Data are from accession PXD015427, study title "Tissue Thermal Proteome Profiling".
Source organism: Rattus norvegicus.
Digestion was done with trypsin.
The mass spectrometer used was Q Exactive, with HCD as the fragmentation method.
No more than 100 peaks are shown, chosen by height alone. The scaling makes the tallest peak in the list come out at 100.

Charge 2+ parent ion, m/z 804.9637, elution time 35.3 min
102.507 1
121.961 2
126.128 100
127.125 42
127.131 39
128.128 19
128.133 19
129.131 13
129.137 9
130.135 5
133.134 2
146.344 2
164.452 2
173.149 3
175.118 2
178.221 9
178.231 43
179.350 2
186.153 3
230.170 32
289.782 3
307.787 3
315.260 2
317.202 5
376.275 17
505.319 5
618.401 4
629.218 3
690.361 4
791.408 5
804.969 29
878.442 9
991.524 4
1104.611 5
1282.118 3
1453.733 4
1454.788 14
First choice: (+229.16)-STTGNTSLLEK(+229.16)
Certainty: 99%
Modified residues: a TMT 6/10/11-plex tag on the N-terminus and a TMT 6/10/11-plex tag on K11 | Formula: C63[13C]8H123N15[15N]2O24 | Theoretical neutral mass: 1607.9136 Da | Mass error: -0.5 ppm | Backbone bonds with an ion: 7 of 10 | Order not shown by the fragments: T2-N5
Interpreted peaks: y1+ = 376.28, y2+ = 505.32, y3+ = 618.40, b1+ = 317.20, b5+ = 690.36, b6+ = 791.41, b7+ = 878.44, b8+ = 991.52, b9+ = 1104.61, tag ion = 230.17, reporter ion = 126.13, reporter ion = 127.13, reporter ion = 127.13, reporter ion = 128.13, reporter ion = 128.13, reporter ion = 129.13, reporter ion = 129.14, reporter ion = 130.14